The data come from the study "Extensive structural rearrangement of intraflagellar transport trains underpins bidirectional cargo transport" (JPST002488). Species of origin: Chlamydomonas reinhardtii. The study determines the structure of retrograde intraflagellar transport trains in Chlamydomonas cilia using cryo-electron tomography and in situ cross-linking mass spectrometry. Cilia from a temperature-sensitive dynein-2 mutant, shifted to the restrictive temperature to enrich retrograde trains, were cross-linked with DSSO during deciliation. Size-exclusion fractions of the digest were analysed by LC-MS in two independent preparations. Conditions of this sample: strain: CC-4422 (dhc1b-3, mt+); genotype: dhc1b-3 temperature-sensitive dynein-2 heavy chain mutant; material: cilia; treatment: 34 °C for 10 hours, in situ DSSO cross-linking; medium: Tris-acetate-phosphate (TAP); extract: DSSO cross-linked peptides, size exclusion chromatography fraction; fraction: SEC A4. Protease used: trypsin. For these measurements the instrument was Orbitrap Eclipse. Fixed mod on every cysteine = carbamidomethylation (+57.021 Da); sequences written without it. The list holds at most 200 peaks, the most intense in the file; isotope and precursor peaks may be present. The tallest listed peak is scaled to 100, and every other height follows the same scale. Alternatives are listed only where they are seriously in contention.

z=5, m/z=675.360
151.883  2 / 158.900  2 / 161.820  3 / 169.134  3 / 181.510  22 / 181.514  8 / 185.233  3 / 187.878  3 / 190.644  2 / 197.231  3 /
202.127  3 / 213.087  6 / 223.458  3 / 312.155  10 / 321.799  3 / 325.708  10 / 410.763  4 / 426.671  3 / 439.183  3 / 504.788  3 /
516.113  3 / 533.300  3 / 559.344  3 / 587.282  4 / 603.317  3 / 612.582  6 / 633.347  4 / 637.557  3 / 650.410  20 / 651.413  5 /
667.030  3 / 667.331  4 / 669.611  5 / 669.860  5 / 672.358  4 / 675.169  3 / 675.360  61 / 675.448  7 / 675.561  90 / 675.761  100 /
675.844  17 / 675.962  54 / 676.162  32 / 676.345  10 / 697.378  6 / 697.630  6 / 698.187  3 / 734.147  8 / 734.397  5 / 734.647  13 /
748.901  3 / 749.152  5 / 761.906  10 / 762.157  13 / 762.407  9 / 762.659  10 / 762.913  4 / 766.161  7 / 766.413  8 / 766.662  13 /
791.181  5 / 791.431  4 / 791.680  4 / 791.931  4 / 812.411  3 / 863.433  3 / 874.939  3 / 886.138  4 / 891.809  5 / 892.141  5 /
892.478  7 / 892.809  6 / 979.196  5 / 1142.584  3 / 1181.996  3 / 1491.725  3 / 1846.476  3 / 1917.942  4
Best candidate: DPVQFIIDSVHYGVDQAKQDPVTGLPLHRK
How sure: weak, 60%
Measured neutral mass: 3371.764 Da
Assigned peaks: 650.410 y5, 325.708 y5²⁺, 410.763 y7²⁺, 559.344 y10²⁺, 891.809 y24³⁺, 213.087 b2, 312.155 b3, 587.282 b5, 675.360 parent⁵⁺, 651.413 y5 M+1, 675.561 parent⁵⁺ M+1, 675.761 parent⁵⁺ M+2, 675.962 parent⁵⁺ M+3, 892.141 y24³⁺ M+1, 892.478 y24³⁺ M+2, 892.809 y24³⁺ M+3